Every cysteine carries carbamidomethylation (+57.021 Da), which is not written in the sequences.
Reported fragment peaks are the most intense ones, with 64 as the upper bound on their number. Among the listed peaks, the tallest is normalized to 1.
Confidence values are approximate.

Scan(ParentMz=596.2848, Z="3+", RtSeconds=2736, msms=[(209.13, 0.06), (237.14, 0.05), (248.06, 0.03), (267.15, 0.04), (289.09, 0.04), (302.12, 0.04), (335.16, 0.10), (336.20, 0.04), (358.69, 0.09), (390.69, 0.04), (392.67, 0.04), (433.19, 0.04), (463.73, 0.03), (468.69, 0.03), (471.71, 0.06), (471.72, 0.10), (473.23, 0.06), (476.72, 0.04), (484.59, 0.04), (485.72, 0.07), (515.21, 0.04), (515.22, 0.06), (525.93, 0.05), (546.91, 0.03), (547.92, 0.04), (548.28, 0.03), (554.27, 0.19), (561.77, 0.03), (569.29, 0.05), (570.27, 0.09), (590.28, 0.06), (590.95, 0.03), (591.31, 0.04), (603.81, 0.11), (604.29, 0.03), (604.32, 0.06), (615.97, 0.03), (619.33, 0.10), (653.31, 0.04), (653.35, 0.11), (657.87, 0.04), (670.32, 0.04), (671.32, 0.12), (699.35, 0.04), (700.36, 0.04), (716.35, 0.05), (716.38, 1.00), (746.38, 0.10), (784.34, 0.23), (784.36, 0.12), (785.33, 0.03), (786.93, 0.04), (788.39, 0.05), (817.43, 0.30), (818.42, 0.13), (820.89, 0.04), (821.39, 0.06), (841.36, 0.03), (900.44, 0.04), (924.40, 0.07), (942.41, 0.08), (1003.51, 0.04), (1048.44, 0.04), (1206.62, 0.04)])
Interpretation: HVVWM(+15.99)DWTPACQLK (99%)
PTMs: oxidation on M5 | Chemical formula: C81H119N21O21S2 | Bonds covered: 9 of 13 | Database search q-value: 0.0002 | From protein: SCP2 domain-containing protein (NEF87_001315, A0ABY6HND2) | Location: 117-130 | Organism: Candidatus Lokiarchaeum | Order taken from the database: H1-V2, W4-M5, C11-L13
Peak labels: 716.38 is y6 | 817.43 is y7 | 784.34 is b6 | 335.16 is b5++ | 619.33 is y5 | 570.27 is internal-PACQL | 358.69 is y6++ | 485.72 is b7++ | 590.28 is parent-H2O+++ | 821.39 is b13++ M+1 | 237.14 is b2 | 392.67 is b6++ | 336.20 is b3 | 699.35 is y6-NH3 | 1003.51 is y8 | 820.89 is b13++ | 548.28 is y4

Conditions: Organism: Candidatus Lokiarchaeum ossiferum. Sample details: material: formaldehyde-crosslinked cell lysate; treatment: anti-Lokiactin antibody pull-down; extract: immunoprecipitation, on-bead digest. Digested with trypsin. Source instrument: timsTOF HT.